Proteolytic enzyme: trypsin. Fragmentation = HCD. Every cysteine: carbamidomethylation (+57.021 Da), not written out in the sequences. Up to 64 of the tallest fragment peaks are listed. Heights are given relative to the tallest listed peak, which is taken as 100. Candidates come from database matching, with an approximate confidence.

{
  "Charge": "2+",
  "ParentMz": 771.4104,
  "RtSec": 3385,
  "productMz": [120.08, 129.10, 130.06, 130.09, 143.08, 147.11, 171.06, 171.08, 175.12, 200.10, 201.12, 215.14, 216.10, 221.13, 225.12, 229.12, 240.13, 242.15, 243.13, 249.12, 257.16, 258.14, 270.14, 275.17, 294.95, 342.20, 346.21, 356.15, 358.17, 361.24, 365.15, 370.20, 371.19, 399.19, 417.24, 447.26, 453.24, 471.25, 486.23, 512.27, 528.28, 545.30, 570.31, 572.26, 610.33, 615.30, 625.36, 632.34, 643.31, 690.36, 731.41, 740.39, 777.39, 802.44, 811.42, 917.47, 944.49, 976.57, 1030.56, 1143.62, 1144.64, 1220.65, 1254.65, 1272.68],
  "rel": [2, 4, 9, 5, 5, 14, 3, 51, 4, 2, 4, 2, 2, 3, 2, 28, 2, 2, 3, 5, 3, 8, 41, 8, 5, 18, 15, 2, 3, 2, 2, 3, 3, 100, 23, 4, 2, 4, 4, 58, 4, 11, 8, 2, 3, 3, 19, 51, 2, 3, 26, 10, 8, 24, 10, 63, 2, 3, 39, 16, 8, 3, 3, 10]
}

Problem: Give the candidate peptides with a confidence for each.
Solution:
- (ac)-QVELLDAVSQAAQK (very high, 99%)

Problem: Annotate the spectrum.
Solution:
y(1)-H2O	129.10
y(1)-NH3	130.09
a(1)	143.08
y(1)	147.11
b(1)	171.08
internal QA	200.10
internal VE-CO	201.12
internal EL-CO	215.14
internal SQ	216.10
internal EL-H2O	225.12
internal VE	229.12
a(2)	242.15
internal EL	243.13
y(2)-H2O	257.16
y(2)-NH3	258.14
b(2)	270.14
y(2)	275.17
internal VEL	342.20
y(3)	346.21
internal SQAA	358.17
a(3)	371.19
b(3)	399.19
y(4)	417.24
internal ELLD	471.25
b(4)	512.27
y(5)-NH3	528.28
y(5)	545.30
b(5)	625.36
y(6)	632.34
y(7)	731.41
b(6)	740.39
y(8)	802.44
b(7)	811.42
y(9)	917.47
y(10)	1030.56
y(12)	1272.68

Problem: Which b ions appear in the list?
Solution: b1, b2, b3, b4, b5, b6 and b7.

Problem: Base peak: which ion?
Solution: That's b(3) at m/z 399.19, in other words the first 3 residues (QVE), charge 1+.

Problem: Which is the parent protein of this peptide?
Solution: Amyloid-beta A4 precursor protein-binding family B member 3 (APBB3, O95704), residues 277 to 290.